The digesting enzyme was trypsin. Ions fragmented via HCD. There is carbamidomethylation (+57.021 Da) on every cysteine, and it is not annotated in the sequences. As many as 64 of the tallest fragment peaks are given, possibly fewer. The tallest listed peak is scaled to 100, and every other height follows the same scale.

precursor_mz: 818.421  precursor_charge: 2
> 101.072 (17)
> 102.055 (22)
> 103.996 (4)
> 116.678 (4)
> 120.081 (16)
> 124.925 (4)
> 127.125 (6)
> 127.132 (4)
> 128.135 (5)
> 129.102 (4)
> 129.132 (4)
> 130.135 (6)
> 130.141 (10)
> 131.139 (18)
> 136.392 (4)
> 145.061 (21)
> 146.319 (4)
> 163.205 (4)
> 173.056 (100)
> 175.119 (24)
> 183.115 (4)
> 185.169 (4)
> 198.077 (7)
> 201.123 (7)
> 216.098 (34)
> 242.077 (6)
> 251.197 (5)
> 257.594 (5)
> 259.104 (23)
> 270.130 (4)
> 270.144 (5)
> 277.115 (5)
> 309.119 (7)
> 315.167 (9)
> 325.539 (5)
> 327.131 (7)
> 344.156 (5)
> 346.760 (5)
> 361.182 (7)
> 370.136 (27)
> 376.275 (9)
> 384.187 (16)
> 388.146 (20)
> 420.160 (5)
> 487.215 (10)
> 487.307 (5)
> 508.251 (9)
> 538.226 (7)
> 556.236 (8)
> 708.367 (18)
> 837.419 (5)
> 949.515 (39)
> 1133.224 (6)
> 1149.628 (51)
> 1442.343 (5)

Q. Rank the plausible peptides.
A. (carb)-ESQVSILQSLFGER
Certainty: very strong, 99%

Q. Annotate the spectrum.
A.
175.119  y1
361.182  y3
508.251  y4
708.367  y6
949.515  y8
1149.628  y10
173.056  b1
388.146  b3
487.215  b4
344.156  y3-NH3
242.077  b2-H2O
370.136  b3-H2O
556.236  b5-H2O
145.061  a1
183.115  SI-H2O internal
201.123  SI internal
216.098  SQ internal
315.167  SQV internal
101.072  immonium Q
102.055  immonium E
120.081  immonium F

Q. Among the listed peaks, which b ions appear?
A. b1, b3 and b4.

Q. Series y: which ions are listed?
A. y1, y3, y4, y6, y8 and y10.